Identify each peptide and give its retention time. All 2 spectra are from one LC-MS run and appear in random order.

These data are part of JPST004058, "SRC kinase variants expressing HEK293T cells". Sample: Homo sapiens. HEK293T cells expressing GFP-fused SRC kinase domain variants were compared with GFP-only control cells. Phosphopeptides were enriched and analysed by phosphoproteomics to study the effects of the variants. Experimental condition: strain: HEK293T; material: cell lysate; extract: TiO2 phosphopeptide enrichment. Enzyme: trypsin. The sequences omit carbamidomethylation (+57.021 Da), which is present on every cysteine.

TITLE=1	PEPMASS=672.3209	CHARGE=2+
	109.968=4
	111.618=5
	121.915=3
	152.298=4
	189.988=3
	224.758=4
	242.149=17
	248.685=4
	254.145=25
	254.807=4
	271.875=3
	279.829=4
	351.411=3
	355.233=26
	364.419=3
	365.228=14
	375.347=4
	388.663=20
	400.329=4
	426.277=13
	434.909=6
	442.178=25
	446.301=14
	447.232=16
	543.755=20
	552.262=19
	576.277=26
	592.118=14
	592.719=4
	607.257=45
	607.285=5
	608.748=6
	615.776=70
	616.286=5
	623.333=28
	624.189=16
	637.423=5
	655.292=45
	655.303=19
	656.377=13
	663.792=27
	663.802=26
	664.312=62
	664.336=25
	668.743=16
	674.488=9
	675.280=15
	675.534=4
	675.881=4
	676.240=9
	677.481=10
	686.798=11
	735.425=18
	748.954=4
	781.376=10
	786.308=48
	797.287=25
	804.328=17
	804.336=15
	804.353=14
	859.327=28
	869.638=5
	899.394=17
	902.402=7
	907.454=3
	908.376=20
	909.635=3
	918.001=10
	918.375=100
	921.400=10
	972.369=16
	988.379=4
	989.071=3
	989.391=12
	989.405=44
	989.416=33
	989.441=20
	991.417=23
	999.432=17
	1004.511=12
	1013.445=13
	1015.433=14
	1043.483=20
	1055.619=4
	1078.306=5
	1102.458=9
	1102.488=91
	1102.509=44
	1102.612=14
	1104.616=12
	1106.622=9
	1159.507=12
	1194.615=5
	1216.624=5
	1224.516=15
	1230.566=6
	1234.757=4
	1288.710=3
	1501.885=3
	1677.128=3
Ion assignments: b2 (242.149), b3 (355.233), y9-NH3 2+ (607.257), y9 2+ (615.776), p-H3PO4 2+ (623.333), p-NH3 2+ (663.802), y4 (675.280), b7-NH3 (781.376), y5-H2O (786.308), y5 (804.328), y6 (918.375), y7-NH3 (972.369), y7 (989.405), y8 (1102.488)
Best match: IQLANEEY(ph)KR
Certainty: secure
Eluted at 18.9 min

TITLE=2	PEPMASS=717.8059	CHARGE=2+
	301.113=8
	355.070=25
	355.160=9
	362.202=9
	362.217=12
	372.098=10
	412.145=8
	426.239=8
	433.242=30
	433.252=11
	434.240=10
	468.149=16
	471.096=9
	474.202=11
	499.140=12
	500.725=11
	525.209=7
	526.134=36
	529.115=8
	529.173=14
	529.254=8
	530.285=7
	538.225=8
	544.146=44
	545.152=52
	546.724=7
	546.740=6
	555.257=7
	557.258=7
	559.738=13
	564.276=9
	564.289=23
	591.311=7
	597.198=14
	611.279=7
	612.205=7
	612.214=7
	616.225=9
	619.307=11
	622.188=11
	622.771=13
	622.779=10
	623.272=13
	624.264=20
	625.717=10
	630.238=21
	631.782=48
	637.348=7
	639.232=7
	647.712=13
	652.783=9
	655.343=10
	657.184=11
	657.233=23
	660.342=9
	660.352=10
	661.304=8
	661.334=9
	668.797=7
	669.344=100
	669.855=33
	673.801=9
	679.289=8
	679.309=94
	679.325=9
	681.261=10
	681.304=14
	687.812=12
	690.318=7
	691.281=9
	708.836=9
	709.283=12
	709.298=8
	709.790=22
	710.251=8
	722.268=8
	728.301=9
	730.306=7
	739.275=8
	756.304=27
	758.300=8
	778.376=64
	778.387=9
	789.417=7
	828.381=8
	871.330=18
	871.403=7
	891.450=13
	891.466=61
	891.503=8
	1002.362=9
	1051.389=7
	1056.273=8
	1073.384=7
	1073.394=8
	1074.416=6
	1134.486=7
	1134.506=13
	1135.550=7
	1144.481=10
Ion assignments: b3 (301.113), y3 (362.202), y4 (433.242), b4-H2O (526.134), b4 (544.146), y5 (564.276), y10-H2O 2+ (622.771), y10-NH3 2+ (623.272), y10 2+ (631.782), b5 (657.233), y6-H2O (661.304), y6 (679.309), p-NH3 2+ (709.283), a6 (728.301), b6-NH3 (739.275), b6 (756.304), y7 (778.376), b7 (871.330), y8 (891.466), b8 (1002.362), b9 (1073.394), y9 (1134.486)
Best match: GDQY(ph)IVDMANTK
Certainty: secure
Eluted at 30.2 min